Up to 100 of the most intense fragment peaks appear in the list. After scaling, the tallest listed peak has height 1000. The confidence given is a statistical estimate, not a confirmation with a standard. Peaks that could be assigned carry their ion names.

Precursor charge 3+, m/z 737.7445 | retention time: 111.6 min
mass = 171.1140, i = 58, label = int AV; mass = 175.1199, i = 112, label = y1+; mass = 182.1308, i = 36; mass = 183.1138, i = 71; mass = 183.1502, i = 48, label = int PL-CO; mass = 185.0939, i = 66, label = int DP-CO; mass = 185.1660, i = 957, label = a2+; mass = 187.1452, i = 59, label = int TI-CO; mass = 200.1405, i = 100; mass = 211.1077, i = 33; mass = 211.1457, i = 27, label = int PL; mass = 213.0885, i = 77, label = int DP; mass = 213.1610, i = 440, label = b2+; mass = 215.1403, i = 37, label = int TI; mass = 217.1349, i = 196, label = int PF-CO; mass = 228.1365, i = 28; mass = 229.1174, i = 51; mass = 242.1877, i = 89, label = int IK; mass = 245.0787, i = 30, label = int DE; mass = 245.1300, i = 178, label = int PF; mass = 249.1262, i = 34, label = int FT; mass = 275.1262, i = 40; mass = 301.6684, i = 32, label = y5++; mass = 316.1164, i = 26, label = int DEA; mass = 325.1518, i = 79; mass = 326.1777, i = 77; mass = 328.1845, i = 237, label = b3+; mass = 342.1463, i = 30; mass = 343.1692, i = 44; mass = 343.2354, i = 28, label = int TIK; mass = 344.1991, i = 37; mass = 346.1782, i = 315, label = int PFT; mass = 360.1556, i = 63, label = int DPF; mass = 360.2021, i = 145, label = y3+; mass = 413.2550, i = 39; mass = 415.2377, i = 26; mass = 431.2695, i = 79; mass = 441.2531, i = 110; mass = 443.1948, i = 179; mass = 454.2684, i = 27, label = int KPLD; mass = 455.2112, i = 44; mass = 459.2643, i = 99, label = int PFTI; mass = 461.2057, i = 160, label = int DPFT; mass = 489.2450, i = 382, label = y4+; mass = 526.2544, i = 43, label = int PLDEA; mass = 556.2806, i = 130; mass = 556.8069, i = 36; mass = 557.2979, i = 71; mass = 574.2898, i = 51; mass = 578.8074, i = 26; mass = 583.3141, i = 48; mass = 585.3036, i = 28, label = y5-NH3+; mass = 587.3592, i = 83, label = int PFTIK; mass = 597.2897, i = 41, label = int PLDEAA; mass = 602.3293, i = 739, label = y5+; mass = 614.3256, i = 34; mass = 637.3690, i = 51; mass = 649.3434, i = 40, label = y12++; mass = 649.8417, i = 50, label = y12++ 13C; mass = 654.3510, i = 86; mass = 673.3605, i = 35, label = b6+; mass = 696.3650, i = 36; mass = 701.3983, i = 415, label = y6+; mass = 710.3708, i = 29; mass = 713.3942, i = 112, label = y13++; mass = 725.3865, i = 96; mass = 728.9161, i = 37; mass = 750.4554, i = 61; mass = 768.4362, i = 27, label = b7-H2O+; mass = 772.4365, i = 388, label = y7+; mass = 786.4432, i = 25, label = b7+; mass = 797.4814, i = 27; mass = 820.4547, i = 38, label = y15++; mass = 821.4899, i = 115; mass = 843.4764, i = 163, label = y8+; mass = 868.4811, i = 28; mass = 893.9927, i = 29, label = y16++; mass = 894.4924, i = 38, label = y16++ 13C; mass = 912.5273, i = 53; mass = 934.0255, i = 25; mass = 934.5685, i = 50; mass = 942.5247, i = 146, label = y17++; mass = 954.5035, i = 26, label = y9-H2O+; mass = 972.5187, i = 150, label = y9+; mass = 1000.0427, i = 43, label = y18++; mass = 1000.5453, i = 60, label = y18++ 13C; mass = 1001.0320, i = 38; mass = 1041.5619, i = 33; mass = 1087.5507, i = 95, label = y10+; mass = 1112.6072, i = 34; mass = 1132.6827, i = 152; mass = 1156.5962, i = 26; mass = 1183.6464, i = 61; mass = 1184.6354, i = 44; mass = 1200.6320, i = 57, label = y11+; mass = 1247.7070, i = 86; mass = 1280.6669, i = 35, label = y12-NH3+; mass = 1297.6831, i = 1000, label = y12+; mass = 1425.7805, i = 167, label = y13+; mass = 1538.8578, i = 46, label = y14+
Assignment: VLDPFTIKPLDEAAVLENAR
Reliability: 0.99
Other contenders: none
Chemical formula: C100H163N25O31
Theoretical neutral mass: 2210.1947 Da
Bonds covered: 17 of 19
Source protein: transketolase (692848, Q2F645)
Position in protein: 531-550
Order not shown by the fragments: V1-L2, N18-A19

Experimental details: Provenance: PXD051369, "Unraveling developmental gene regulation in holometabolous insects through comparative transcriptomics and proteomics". The sample was prepared from Bombyx mori. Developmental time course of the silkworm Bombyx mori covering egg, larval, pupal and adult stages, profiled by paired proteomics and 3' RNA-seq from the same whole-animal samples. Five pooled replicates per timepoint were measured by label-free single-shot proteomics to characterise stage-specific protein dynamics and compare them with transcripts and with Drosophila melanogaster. The sample: material: whole animal; time: egg, freshly laid (white); stage: egg. Digested with trypsin. The fragmentation method was HCD, and the measurements were made on Orbitrap Exploris 480.